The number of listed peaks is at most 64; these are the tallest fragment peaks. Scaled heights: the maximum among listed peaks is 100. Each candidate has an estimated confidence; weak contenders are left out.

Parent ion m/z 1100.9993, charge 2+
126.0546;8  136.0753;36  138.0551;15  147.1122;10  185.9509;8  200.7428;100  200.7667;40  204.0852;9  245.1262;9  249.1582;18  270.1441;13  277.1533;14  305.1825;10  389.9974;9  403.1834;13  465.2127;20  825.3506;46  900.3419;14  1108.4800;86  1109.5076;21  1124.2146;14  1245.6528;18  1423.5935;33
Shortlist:
1. YLSSLDVSNNPWSC(cam)LC(cam)GTK - high, 90%
Modifications: carbamidomethylation on C14 and carbamidomethylation on C16 | Elemental formula: C94H145N25O32S2 | Calculated mass: 2199.9929 Da | Share of listed intensity explained: 51% | Bonds covered: 7 of 18 | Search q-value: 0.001 | Protein: Slit homolog 1 protein isoform X1 (LOC727408, A0A7M7G0F9) | Taxon: Apis mellifera | Precursor neutral mass: 2199.984 Da | Order not shown by the fragments: Y1-L2, S3-V7, S8-N10, P11-W12, S13-L15, G17-T18
Ion assignments: 136.0753 Y immonium | 147.1122 y1 | 249.1582 a2 | 277.1533 b2 | 305.1825 y3 | 403.1834 internal SSLD | 465.2127 y4 | 825.3506 y7 | 1108.4800 y9 | 1423.5935 y12

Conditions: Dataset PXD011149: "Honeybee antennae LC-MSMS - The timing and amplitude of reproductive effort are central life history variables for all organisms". The sample was taken from Apis mellifera. The protease here was trypsin. Acquired on Q Exactive.